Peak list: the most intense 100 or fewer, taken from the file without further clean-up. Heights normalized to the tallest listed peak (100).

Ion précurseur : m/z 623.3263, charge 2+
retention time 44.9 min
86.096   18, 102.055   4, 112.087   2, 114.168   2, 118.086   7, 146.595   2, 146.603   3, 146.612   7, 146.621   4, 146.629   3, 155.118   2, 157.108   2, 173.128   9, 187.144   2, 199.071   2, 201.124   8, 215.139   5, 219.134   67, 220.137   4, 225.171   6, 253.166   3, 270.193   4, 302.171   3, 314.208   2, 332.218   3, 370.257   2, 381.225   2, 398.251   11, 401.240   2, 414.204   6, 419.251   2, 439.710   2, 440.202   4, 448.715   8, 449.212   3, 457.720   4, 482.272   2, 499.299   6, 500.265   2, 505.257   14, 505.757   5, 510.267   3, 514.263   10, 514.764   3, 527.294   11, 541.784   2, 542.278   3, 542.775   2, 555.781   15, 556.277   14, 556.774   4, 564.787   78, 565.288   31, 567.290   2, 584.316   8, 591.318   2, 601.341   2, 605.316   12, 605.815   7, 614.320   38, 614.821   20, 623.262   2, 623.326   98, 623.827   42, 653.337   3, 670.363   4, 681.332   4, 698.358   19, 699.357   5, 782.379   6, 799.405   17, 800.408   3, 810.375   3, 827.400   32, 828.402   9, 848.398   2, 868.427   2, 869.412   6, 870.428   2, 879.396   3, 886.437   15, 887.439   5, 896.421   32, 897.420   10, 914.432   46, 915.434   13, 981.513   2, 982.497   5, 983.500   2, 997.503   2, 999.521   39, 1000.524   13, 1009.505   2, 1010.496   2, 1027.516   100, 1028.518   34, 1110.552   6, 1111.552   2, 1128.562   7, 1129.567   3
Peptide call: RLQEGNESLTV (confidence 99%)
Modified residues: none
Formula: C51H88N16O20
Theoretical neutral mass: 1244.6361 Da
Share of listed intensity explained: 88%
Backbone bonds with an ion: 9 of 10
Ions assigned: L/I immonium 86.096, E immonium 102.055, R-NH3 immonium 112.087, y_1 118.086, int(LT-CO) 187.144, y_2-H2O 201.124, int(LT) 215.139, y_2 219.134, y_2 isotope 220.137, b_2-NH3 253.166, b_2 270.193, int(SLT) 302.171, y_3-H2O 314.208, y_3 332.218, a_3 370.257, b_3-NH3 381.225, b_3 398.251, y_4-H2O 401.240, b_7²⁺ 414.204, y_4 419.251, b_8-H2O²⁺ 448.715, b_8²⁺ 457.720, a_4 499.299, b_9-H2O²⁺ 505.257, b_9-H2O²⁺ isotope 505.757, b_4-NH3 510.267, b_9²⁺ 514.263, b_9²⁺ isotope 514.764, b_4 527.294, b_10-H2O²⁺ 555.781, b_10²⁺ 564.787, b_10²⁺ isotope 565.288, b_5-NH3 567.290, b_5 584.316, prec-H2O²⁺ 614.320, prec-H2O²⁺ isotope 614.821, prec²⁺ 623.326, prec²⁺ isotope 623.827, a_6 670.363, b_6-NH3 681.332, b_6 698.358, b_6 isotope 699.357, a_7 799.405, a_7 isotope 800.408, b_7-NH3 810.375, b_7 827.400, b_7 isotope 828.402, y_8 848.398, a_8 886.437, a_8 isotope 887.439, b_8-H2O 896.421, b_8-H2O isotope 897.420, b_8 914.432, b_8 isotope 915.434, a_9 999.521, a_9 isotope 1000.524, b_9-H2O 1009.505, b_9-NH3 1010.496, b_9 1027.516, b_9 isotope 1028.518, b_10-H2O 1110.552, b_10-H2O isotope 1111.552, b_10 1128.562, b_10 isotope 1129.567

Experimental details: Source species: Homo sapiens. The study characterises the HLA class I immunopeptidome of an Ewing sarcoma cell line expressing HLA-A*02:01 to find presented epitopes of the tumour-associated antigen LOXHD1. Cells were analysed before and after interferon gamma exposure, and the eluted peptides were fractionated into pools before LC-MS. Experimental condition: run type: fraction series; strain: SK-N-MC expressing HLA-A*02:01; material: cells; health: Ewing sarcoma; treatment: interferon gamma; dose: 100 IU/mL; time: 24 h; extract: HLA class I peptides (bb7.2 immunoprecipitation); fraction: 5. Protease: none. Run on Orbitrap Fusion, fragmented with HCD.